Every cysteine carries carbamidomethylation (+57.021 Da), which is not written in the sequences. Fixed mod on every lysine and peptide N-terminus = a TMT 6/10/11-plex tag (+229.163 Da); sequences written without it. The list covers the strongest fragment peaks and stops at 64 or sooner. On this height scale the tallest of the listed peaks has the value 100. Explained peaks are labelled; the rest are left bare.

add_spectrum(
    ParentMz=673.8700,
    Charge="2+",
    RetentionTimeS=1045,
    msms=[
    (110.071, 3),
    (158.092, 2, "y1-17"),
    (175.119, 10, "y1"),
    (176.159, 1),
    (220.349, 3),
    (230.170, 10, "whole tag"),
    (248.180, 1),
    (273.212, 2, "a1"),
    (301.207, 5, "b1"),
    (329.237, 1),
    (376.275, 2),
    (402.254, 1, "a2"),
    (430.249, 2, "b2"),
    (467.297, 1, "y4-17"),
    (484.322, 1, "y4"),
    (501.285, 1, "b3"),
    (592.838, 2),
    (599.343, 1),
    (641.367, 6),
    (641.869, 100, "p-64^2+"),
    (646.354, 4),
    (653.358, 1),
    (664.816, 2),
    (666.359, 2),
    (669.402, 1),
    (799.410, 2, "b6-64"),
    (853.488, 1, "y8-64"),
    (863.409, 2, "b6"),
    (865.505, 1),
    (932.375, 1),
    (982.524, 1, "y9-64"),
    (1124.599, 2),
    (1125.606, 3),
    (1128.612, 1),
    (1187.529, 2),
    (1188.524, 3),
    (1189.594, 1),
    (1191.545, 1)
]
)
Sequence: AEASM[Oxidation]QPVLR
How sure: high
Modified residues: oxidation on M5
Elemental formula: C54[13C]4H100N15[15N]O18S
Calculated mass: 1345.7227 Da
Precursor error: +2.1 ppm
Intensity explained: 75%
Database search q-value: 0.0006
Measured neutral mass: 1345.725 Da

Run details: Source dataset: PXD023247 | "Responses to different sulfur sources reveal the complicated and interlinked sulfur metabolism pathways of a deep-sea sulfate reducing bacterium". The sample was obtained from Oceanidesulfovibrio marinus. Sample conditions: run type: fraction series; strain: CS1; material: cells. Proteins were cut into peptides with trypsin. Setup: Q Exactive Plus, HCD.